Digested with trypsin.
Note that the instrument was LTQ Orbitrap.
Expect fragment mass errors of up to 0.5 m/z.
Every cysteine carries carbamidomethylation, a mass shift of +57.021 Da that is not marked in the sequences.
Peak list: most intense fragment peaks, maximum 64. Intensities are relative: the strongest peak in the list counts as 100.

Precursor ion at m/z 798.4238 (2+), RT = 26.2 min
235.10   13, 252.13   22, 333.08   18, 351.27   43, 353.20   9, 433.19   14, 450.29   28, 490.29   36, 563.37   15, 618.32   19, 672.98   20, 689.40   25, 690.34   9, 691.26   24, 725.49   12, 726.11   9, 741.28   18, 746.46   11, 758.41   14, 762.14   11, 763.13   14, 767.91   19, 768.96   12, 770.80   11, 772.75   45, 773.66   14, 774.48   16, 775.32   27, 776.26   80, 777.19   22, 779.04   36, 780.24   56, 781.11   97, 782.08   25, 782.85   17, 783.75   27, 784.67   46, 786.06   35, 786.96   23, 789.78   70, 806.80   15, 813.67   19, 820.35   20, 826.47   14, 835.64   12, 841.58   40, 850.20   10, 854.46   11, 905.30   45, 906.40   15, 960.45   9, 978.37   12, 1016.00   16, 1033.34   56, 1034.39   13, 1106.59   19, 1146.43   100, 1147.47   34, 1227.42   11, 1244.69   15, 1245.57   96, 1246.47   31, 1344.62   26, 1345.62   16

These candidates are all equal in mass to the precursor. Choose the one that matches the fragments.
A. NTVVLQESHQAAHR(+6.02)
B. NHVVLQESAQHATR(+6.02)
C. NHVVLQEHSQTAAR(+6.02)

Answer: B
b and y ions that find a matching peak: 4 for A, 20 for B and 14 for C.

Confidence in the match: near certain
What each peak is: 1146.43 = y10 | 1245.57 = y11 | 776.26 = y7 | 789.78 = prec-H2O²⁺ | 1033.34 = y9 | 905.30 = y8 | 351.27 = b3 | 490.29 = y4 | 1147.47 = y10+i | 1246.47 = y11+i | 450.29 = b4 | 1344.62 = y12 | 689.40 = y6 | 691.26 = b6 | 777.19 = y7+i | 252.13 = b2 | 820.35 = b7 | 672.98 = y12²⁺ | 1106.59 = b10 | 618.32 = y5 | 333.08 = b3-H2O | 741.28 = y13²⁺ | 1345.62 = y12+i | 906.40 = y8+i | 563.37 = b5 | 433.19 = b4-NH3 | 1034.39 = y9+i | 235.10 = b2-NH3 | 978.37 = b9 | 960.45 = b9-H2O | 353.20 = y3 | 690.34 = y6+i